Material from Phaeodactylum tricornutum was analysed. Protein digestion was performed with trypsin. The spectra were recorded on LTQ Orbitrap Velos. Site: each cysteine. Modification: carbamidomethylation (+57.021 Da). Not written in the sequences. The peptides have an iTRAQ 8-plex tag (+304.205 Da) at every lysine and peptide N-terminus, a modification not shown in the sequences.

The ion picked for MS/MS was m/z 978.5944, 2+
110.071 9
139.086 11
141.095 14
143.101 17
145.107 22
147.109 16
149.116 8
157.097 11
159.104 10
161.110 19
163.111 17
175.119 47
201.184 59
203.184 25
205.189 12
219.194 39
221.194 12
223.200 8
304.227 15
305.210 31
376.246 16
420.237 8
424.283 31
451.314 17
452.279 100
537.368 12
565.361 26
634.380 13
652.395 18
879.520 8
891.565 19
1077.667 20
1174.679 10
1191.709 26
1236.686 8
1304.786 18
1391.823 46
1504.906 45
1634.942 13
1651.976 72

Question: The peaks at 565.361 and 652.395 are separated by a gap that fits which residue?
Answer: It works out to 87.034, which fits serine (S) (residue mass 87.032).

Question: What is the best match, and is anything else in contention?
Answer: FLSLNSVGNIKR (secure, 99%)

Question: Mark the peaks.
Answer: y1 = 175.119, y5 = 891.565, y7 = 1077.667, y8 = 1191.709, y9 = 1304.786, y10 = 1391.823, y11 = 1504.906, b1 = 452.279, b2 = 565.361, b3 = 652.395, b5 = 879.520, b9 = 1236.686, y8-NH3 = 1174.679, b3-H2O = 634.380, a1 = 424.283, a2 = 537.368, internal VG = 157.097, tag ion = 305.210

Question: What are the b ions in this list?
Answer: b1, b2, b3, b5 and b9.

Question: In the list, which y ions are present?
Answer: y1, y5, y7, y8, y9, y10 and y11.